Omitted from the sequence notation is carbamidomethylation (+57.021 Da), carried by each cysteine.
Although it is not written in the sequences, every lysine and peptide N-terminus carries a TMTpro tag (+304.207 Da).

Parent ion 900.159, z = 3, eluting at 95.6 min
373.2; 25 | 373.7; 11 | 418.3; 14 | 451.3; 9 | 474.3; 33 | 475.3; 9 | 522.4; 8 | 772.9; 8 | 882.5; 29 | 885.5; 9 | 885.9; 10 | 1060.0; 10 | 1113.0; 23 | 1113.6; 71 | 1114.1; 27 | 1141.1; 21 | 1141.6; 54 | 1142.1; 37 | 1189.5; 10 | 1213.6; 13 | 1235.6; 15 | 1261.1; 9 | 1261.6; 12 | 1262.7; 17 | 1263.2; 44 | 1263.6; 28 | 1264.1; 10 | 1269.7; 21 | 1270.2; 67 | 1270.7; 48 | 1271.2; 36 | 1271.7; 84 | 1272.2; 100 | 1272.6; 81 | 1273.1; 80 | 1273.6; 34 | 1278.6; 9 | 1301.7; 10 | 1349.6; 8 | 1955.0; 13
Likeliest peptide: IYGTTVSELLGETVADRDSIVR - 90%
Calculated monoisotopic mass: 2697.4510 Da | Intensity explained: 24% | Bond coverage: 7 of 21 | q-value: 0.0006 | Species: Streptomyces formicae | Observed mass: 2697.455 Da
Ion assignments: {"1113.6": "b(18)(2+)", "1141.6": "y(21)(2+)", "1263.2": "b(21)(2+)", "474.3": "y(4)", "373.2": "y(6)(2+)", "418.3": "b(1)", "1213.6": "b(20)(2+)", "1060.0": "y(20)(2+)", "475.3": "y(4) 13C", "772.9": "y(14)(2+)"}

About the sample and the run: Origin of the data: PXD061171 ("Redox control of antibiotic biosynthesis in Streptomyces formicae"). The sample material stems from Streptomyces formicae. Sample conditions: material: whole-cell biomass; medium: SFM agar; time: 5 days growth. Digestion: trypsin. Recorded with CID fragmentation (instrument: Orbitrap Eclipse). Low-resolution MS/MS; allow 0.5 m/z on fragment masses.